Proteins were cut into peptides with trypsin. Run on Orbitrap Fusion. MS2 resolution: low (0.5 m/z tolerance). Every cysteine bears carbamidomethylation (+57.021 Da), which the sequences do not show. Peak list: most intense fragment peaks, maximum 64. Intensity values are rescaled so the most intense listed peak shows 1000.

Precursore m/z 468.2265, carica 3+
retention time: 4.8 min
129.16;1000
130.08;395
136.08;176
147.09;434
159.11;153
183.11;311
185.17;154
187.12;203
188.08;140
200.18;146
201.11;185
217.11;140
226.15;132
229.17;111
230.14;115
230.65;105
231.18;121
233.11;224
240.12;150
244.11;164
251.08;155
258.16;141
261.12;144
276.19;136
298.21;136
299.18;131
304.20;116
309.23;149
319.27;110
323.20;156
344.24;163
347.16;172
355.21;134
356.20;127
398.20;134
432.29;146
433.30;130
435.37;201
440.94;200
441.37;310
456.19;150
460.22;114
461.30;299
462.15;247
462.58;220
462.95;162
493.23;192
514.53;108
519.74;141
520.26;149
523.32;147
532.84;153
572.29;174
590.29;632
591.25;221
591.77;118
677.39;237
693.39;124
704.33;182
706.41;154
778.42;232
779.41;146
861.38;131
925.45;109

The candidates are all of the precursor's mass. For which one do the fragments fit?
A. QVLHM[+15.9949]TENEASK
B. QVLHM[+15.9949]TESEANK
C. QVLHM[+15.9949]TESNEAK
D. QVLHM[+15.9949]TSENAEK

Answer: D, QVLHM[+15.9949]TSENAEK. Series b and y, matched ions: 6 for A, 9 for B, 9 for C and 11 for D.

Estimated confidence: 0.99
Annotation:
129.16: y1-H2O
147.09: y1
200.18: a2
258.16: y2-H2O
276.19: y2
323.20: b3-H2O
347.16: y3
461.30: y4
572.29: y5-H2O
590.29: y5
591.25: y5 iso1
677.39: y6
778.42: y7
779.41: y7 iso1
925.45: y8